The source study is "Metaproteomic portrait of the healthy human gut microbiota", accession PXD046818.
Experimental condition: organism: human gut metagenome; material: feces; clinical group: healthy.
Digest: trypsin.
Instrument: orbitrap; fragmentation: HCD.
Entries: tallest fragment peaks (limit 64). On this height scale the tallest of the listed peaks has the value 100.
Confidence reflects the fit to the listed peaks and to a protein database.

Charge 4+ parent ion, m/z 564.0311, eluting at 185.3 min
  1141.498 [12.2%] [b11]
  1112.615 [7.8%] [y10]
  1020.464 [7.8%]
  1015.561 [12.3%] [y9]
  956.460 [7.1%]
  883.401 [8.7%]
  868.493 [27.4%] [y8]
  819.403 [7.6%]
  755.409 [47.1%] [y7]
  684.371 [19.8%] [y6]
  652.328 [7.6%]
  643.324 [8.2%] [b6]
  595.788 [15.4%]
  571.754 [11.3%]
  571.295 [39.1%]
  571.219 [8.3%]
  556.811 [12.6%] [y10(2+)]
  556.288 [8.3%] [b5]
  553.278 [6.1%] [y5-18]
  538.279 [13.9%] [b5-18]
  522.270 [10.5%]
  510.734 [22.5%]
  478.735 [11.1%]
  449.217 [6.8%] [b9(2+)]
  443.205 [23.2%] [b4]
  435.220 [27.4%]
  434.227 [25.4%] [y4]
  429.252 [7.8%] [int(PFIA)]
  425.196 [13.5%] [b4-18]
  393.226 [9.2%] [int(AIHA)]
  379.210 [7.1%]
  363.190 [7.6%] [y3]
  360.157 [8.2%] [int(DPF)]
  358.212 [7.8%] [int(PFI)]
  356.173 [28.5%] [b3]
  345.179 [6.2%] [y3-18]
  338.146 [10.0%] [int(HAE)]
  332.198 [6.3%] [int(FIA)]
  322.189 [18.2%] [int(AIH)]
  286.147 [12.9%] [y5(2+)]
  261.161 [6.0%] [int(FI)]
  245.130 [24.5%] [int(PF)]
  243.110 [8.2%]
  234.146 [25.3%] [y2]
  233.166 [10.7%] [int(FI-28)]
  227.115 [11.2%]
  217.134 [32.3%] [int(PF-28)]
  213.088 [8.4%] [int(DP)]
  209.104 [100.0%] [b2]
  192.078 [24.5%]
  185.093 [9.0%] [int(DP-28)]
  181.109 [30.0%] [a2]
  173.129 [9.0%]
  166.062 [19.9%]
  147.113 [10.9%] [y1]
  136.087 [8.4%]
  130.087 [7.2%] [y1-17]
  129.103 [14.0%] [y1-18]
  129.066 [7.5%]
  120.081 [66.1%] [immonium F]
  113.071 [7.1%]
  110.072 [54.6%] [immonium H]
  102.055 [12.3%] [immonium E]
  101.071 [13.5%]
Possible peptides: {"AHFSISNS[-18.0106]AEDPFIAIHAESK": "leaning, 65%", "AHFSISNSAE[-18.0106]DPFIAIHAESK": "doubtful, 10%", "AHFSIS[-18.0106]NSAEDPFIAIHAESK": "doubtful, 5%"}
The fragments leave the site open.
Observed mass: 2252.095 Da